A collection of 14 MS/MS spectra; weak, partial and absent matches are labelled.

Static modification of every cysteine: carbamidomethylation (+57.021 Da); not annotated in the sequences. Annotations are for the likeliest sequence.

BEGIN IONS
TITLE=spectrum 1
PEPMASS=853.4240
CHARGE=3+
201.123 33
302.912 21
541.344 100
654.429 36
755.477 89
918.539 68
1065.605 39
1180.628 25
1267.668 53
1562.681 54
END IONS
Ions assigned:
- 541.344: y5
- 654.429: y6 +L
- 755.477: y7 +T
- 918.539: y8 +Y
- 1065.605: y9 +F
- 1180.628: y10 +D
- 1267.668: y11 +S
- 201.123: b2 +SL
Proposed peptide: SLEVTM[Oxidation]TTPESVSDFYTLPVGIR
Confidence in the match: 90%
Alternatives: -
Protein match: Beta-glucuronidase (Gusb, P06760); Protein positions: 301-323; Peptide ends: one end was not made by the enzyme

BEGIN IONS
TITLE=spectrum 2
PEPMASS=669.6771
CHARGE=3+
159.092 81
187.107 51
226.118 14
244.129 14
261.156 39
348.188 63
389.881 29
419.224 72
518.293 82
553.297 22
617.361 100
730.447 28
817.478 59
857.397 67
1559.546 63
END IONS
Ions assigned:
- 261.156: y2 +NK
- 348.188: y3 +S
- 419.224: y4 +A
- 518.293: y5 +V
- 617.361: y6 +V
- 730.447: y7 +I
- 817.478: y8 +S
- 857.397: b8
- 244.129: y2-NH3
- 553.297: b5-H2O
- 187.107: a2
- 159.092: imm(W)
Proposed peptide: DVDKLNGDWFSIVVASNK
Confidence in the match: 90%
Alternatives: -
Peptide ends: one end was not made by the enzyme

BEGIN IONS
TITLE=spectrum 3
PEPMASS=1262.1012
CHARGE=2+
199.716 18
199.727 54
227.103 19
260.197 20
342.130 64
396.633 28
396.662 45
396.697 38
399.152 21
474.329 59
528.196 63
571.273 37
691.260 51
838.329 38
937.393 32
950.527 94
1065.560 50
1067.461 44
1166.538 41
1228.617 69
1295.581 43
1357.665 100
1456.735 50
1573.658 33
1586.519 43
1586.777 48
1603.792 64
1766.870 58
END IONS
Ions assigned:
- 260.197: y2 +LK
- 474.329: y4 +TI
- 950.527: y9
- 1065.560: y10 +D
- 1228.617: y11 +Y
- 1357.665: y12 +E
- 1456.735: y13 +V
- 1603.792: y14 +F
- 1766.870: y15 +Y
- 571.273: b5
- 1067.461: b9
- 1166.538: b10 +V
- 1295.581: b11 +E
- 1573.658: b13 +YD
- 1586.777: y14-NH3
- 227.103: internal-PE
- 342.130: internal-PED
- 399.152: internal-PEDG
- 528.196: internal-PEDGE
- 691.260: internal-PEDGEY
Proposed peptide: KTPEDGEYFVEYDGGNTFTILK
Confidence in the match: 90%
Alternatives: -
Peptide ends: one end was not made by the enzyme

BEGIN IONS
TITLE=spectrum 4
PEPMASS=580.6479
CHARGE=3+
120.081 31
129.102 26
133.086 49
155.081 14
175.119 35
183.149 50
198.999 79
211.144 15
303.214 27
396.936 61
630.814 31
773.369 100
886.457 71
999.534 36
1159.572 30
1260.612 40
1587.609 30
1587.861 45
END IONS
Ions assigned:
- 175.119: y1 +R
- 773.369: y6
- 886.457: y7 +L
- 999.534: y8 +L
- 1159.572: y9 +C
- 1260.612: y10 +T
- 630.814: y10++
- 129.102: a2
- 155.081: internal-GP
- 183.149: internal-PL-CO
- 211.144: internal-PL
- 120.081: imm(F)
Proposed peptide: VGPLLTCLLGHQFQ[Deamidated]R
Confidence in the match: 50%
Alternatives: VGPLLTCLLGHQ[Deamidated]FQR 40%
Protein match: Lactoperoxidase (Lpo, A0ABK0KX43); Protein positions: 678-692

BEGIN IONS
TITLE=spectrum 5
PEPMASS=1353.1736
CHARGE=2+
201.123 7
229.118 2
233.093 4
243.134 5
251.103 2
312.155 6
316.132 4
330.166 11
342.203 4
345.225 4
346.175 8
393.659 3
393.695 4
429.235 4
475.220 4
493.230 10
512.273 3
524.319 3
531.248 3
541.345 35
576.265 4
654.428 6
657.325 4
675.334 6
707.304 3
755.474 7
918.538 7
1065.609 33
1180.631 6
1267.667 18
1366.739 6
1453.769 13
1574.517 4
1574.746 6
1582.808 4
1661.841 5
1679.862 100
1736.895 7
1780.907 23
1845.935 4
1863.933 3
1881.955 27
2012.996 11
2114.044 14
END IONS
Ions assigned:
- 345.225: y3 +GIR
- 541.345: y5 +PV
- 654.428: y6 +L
- 755.474: y7 +T
- 918.538: y8 +Y
- 1065.609: y9 +F
- 1180.631: y10 +D
- 1267.667: y11 +S
- 1366.739: y12 +V
- 1453.769: y13 +S
- 1582.808: y14 +E
- 1679.862: y15 +P
- 1780.907: y16 +T
- 1881.955: y17 +T
- 2012.996: y18 +M
- 2114.044: y19 +T
- 251.103: b2 +YS
- 493.230: b4 +LE
- 524.319: y5-NH3
- 1661.841: y15-H2O
- 1863.933: y17-H2O
- 233.093: b2-H2O
- 346.175: b3-H2O
- 475.220: b4-H2O
- 675.334: b6-H2O
- 201.123: internal-SL
- 229.118: internal-EV
- 243.134: internal-LE
- 312.155: internal-SLE-H2O
- 330.166: internal-SLE
- 342.203: internal-LEV
- 429.235: internal-SLEV
Proposed peptide: YSLEVTMTTPESVSDFYTLPVGIR
Confidence in the match: 99%
Alternatives: -
Protein match: Beta-glucuronidase (Gusb, P06760); Protein positions: 300-323; Peptide ends: one end was not made by the enzyme

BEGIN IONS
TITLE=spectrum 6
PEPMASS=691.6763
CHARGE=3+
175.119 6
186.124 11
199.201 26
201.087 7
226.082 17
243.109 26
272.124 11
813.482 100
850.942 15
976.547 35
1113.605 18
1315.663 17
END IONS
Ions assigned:
- 175.119: y1 +R
- 813.482: y7
- 976.547: y8 +Y
- 1113.605: y9 +H
- 1315.663: y11 +SD
- 243.109: b2 +NQ
- 186.124: y3-H2O++
- 226.082: b2-NH3
- 201.087: internal-AE
- 272.124: internal-AEA
Proposed peptide: NQMAEAISDHYPVEVTLR
Confidence in the match: 90%
Alternatives: -
Protein match: Deoxyribonuclease-1 (Dnase1, P21704); Protein positions: 265-282; Peptide ends: one end was not made by the enzyme

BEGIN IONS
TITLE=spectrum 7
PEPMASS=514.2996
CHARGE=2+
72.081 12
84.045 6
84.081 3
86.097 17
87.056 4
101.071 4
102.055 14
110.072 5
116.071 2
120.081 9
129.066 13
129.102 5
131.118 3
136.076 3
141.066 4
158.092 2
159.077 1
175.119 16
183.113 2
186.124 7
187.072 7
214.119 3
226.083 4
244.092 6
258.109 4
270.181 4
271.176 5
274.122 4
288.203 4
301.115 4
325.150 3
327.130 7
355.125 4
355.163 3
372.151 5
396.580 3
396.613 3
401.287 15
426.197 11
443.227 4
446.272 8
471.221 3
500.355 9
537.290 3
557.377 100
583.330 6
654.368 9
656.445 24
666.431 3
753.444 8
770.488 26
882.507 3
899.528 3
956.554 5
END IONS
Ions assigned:
- 175.119: y1 +R
- 288.203: y2 +L
- 401.287: y3 +I
- 899.528: y8
- 956.554: y9 +G
- 129.066: b2 +AG
- 327.130: b4 +Q[Ammonia-loss]S
- 158.092: y1-NH3
- 271.176: y2-NH3
- 770.488: y7-H2O
- 882.507: y8-NH3
- 101.071: a2
- 84.081: imm(K-NH3)
- 86.097: imm(L/I)
Proposed peptide: AGQ[Ammonia-loss]SATKILR
Confidence in the match: 70%
Alternatives: -

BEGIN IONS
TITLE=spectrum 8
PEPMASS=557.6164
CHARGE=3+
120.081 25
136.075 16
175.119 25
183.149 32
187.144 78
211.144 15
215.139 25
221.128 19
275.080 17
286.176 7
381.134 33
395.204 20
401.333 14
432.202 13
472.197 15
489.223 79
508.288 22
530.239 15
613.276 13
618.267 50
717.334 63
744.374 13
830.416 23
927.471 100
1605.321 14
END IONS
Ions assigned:
- 175.119: y1 +R
- 432.202: y3 +PC
- 489.223: y4 +G
- 618.267: y5 +Q[Deamidated]
- 717.334: y6 +V
- 830.416: y7 +I
- 927.471: y8 +P
- 215.139: b2 +TI
- 286.176: b3 +A
- 744.374: b7
- 472.197: y4-NH3
- 613.276: b6-H2O
- 187.144: a2
- 183.149: internal-LP-CO
- 211.144: internal-LP
- 275.080: internal-CN
Proposed peptide: TIAACNLPIVQ[Deamidated]GPCR
Confidence in the match: 99%
Alternatives: -
Protein match: Protein AMBP (Ambp, Q64240); Protein positions: 282-296

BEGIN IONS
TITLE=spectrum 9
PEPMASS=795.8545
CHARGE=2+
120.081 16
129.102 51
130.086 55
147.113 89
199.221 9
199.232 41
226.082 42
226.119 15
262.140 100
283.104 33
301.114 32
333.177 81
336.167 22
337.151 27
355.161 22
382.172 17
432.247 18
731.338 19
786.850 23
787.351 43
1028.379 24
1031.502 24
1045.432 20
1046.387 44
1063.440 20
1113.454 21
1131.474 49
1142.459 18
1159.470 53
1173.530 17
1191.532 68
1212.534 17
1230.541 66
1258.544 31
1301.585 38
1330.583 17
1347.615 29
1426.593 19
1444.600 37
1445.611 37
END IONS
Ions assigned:
- 147.113: y1 +K
- 262.140: y2 +D
- 333.177: y3 +A
- 432.247: y4 +V
- 1031.502: y9
- 1191.532: y10 +C
- 1347.615: y12 +GV
- 731.338: y13++ +N
- 301.114: b3 +ENG
- 1046.387: b9
- 1159.470: b10 +L
- 1258.544: b11 +V
- 1444.600: b13 +AD
- 129.102: y1-H2O
- 130.086: y1-NH3
- 1173.530: y10-H2O
- 226.082: b2-H2O
- 283.104: b3-H2O
- 382.172: b4-H2O
- 1028.379: b9-H2O
- 1426.593: b13-H2O
- 1131.474: a10
- 1230.541: a11
- 786.850: prec-H2O++
- 787.351: prec-NH3++
- 120.081: imm(F)
- 1445.611: b13 13C
Proposed peptide: ENGVCTEFSLVADK and a sodium ion in place of a proton (+21.982 Da), position not fixed by the fragments
Confidence in the match: 90%
Alternatives: -
Protein match: Alpha-2u globulin (Obp3, Q63213); Protein positions: 79-92

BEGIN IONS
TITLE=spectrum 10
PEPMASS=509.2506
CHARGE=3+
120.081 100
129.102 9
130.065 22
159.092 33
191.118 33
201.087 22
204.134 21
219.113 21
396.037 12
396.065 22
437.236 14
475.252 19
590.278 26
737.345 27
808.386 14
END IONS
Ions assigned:
- 204.134: y2 +GK
- 475.252: y5 +AAQ[Deamidated]
- 590.278: y6 +D
- 737.345: y7 +F
- 808.386: y8 +A
- 219.113: b2 +AF
- 129.102: y1-H2O
- 191.118: a2
- 201.087: internal-AE
- 120.081: imm(F)
- 159.092: imm(W)
Proposed peptide: AFAELWAFDAAQ[Deamidated]GK
Confidence in the match: 85%
Alternatives: -
Protein match: Protein AMBP (Ambp, Q64240); Protein positions: 297-310

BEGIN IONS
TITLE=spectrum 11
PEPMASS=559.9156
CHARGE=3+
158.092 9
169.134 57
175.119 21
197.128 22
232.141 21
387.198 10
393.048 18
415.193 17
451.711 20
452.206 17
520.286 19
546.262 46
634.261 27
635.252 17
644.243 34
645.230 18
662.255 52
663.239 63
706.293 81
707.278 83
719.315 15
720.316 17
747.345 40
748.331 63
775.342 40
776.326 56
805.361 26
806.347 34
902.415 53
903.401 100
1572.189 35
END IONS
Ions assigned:
- 175.119: y1 +R
- 232.141: y2 +G
- 546.262: y5 +GQE
- 706.293: y6 +C
- 805.361: y7 +V
- 902.415: y8 +P
- 451.711: y8++
- 415.193: b3 +REE
- 662.255: b5 +CS
- 775.342: b6 +I
- 158.092: y1-NH3
- 644.243: b5-H2O
- 645.230: b5-NH3
- 387.198: a3
- 634.261: a5
- 747.345: a6
Proposed peptide: REECSIPVCGQEGR via the M+1 peak
Confidence in the match: 35%
Alternatives: REECSIPVCGQ[Deamidated]EGR 5%

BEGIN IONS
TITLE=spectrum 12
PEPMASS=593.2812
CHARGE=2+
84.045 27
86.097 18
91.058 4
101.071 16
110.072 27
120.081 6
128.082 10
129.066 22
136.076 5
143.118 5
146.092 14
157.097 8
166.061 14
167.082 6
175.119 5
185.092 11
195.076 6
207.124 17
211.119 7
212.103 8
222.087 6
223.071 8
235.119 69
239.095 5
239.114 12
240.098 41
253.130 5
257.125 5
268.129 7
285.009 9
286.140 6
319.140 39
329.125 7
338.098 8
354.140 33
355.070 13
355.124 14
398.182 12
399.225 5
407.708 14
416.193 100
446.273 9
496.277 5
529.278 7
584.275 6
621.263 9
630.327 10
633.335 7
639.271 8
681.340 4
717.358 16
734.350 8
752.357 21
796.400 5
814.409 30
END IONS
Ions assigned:
- 319.140: y2 +HY
- 416.193: y3 +P
- 529.278: y4 +L
- 630.327: y5 +T
- 717.358: y6 +S
- 814.409: y7 +P
- 407.708: y7++
- 257.125: b2 +QQ
- 398.182: y3-H2O
- 796.400: y7-H2O
- 239.114: b2-H2O
- 240.098: b2-NH3
- 354.140: b3-H2O
- 355.124: b3-NH3
- 639.271: b6-H2O
- 752.357: b7-H2O
- 101.071: a1
- 584.275: prec-H2O++
- 157.097: internal-PS-CO
- 167.082: internal-PS-H2O
- 185.092: internal-PS
- 207.124: internal-PH-CO
- 235.119: internal-PH
- 268.129: internal-PST-H2O
- 286.140: internal-PST
- 399.225: internal-PSTL
- 496.277: internal-PSTLP
- 633.335: internal-PSTLPH
- 84.045: imm(Q-NH3)
- 86.097: imm(L/I)
- 110.072: imm(H)
- 136.076: imm(Y)
Proposed peptide: QQDPSTLPHY
Confidence in the match: 99%
Alternatives: -
Peptide ends: one end was not made by the enzyme

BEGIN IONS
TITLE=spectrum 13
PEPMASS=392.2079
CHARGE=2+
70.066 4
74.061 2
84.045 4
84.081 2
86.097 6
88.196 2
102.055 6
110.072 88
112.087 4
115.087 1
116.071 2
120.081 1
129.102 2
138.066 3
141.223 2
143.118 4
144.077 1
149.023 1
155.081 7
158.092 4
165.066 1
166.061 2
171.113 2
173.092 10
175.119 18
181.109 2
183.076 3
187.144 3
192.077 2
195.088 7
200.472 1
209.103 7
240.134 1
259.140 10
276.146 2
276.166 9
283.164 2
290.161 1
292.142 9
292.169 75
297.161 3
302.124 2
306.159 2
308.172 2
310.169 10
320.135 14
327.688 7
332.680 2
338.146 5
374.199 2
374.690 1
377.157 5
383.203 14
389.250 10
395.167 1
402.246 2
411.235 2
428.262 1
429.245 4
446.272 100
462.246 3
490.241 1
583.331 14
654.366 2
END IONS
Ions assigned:
- 175.119: y1 +R
- 276.166: y2 +T
- 389.250: y3 +I
- 446.272: y4 +G
- 583.331: y5 +H
- 292.169: y5++
- 654.366: y6 +A
- 327.688: y6++
- 338.146: b3 +EAH
- 395.167: b4 +G
- 158.092: y1-NH3
- 259.140: y2-NH3
- 428.262: y4-H2O
- 429.245: y4-NH3
- 283.164: y5-H2O++
- 183.076: b2-H2O
- 320.135: b3-H2O
- 377.157: b4-H2O
- 490.241: b5-H2O
- 102.055: a1
- 173.092: a2
- 383.203: prec-H2O++
- 143.118: internal-GI-CO
- 171.113: internal-GI
- 181.109: internal-AH-CO
- 195.088: internal-HG
- 209.103: internal-AH
- 308.172: internal-HGI
- 74.061: imm(T)
- 84.045: imm(E-H2O)
- 86.097: imm(L/I)
- 110.072: imm(H)
- 112.087: imm(R-NH3)
Proposed peptide: EAHGITR
Confidence in the match: 99%
Alternatives: -
Peptide ends: one end was not made by the enzyme

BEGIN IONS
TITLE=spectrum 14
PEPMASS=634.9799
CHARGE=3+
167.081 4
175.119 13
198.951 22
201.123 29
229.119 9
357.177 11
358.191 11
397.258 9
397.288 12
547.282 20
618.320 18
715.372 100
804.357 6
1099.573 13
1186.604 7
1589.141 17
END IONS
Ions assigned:
- 175.119: y1 +R
- 547.282: y5
- 618.320: y6 +A
- 715.372: y7 +P
- 358.191: y7++
- 1099.573: y11
- 1186.604: y12 +S
- 229.119: b2 +DI
- 357.177: b3 +Q
- 804.357: b7
- 201.123: a2
Proposed peptide: DIQMTQSPSSLPASLGDR
Confidence in the match: 90%
Alternatives: -
Peptide ends: one end was not made by the enzyme

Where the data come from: Derived from Rattus norvegicus. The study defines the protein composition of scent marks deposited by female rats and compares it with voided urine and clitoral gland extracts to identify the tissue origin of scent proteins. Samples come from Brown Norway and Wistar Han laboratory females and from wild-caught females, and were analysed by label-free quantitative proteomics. The digesting enzyme was trypsin.